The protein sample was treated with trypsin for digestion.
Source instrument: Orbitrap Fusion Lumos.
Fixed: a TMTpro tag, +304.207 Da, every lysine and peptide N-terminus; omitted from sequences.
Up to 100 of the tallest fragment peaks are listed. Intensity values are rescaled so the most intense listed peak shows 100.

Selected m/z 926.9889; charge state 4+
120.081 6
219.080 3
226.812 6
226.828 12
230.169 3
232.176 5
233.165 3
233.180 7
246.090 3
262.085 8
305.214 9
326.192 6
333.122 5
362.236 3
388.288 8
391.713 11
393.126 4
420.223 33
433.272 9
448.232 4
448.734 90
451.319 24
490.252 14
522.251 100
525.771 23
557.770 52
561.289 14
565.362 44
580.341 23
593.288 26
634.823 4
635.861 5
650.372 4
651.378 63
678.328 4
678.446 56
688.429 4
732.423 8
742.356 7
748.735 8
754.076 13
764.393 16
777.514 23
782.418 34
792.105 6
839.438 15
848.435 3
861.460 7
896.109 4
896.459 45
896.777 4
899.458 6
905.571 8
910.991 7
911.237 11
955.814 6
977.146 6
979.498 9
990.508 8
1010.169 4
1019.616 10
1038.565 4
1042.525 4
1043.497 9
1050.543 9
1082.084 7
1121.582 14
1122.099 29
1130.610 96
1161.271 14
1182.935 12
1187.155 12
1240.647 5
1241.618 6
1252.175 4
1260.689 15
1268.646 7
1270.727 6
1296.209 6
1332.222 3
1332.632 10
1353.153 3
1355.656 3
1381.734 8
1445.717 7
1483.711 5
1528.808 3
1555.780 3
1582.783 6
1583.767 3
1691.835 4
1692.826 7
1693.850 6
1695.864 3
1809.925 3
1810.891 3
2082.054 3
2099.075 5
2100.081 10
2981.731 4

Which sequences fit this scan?
GAFAMGGM[Oxidation]AAFIPSKDEEHNNQVLNK
Confidence: very strong, 99%

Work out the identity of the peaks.
451.32 is y1; 565.36 is y2; 678.45 is y3; 777.51 is y4; 905.57 is y5; 1019.62 is y6; 1270.73 is y8; 635.86 is y8++; 1528.81 is y10; 1038.57 is y12++; 1082.08 is y13++; 1130.61 is y14++; 754.08 is y14+++; 1187.16 is y15++; 1260.69 is y16++; 1296.21 is y17++; 362.24 is b1; 433.27 is b2; 580.34 is b3; 651.38 is b4; 782.42 is b5; 839.44 is b6; 896.46 is b7; 1043.50 is b8; 1332.63 is b11; 1445.72 is b12; 896.11 is b20+++; 1122.10 is y14-NH3++; 1252.18 is y16-NH3++; 979.50 is b8-CH4SO; 1268.65 is b11-CH4SO; 910.99 is precursor-CH4SO++++; 219.08 is internal M[Oxidation]A; 246.09 is internal MGG; 262.09 is internal GGM[Oxidation]; 333.12 is internal GGM[Oxidation]A; 393.13 is internal MGGM[Oxidation]; 732.42 is internal PSKD; 861.46 is internal PSKDE; 990.51 is internal PSKDEE; 120.08 is imm(F); 305.21 is tag ion; 911.24 is precursor-CH4SO++++ iso1

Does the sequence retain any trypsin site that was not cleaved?
1 altogether: after K15.

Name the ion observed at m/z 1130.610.
The annotation at m/z 1130.610 is y14++, which stands for the last 14 residues (PSKDEEHNNQVLNK), charge 2+.

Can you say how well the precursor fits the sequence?
-0.2 ppm, based on a calculated m/z of 926.9891.

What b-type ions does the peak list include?
b1, b2, b3, b4, b5, b6, b7, b8, b11, b12 and b20.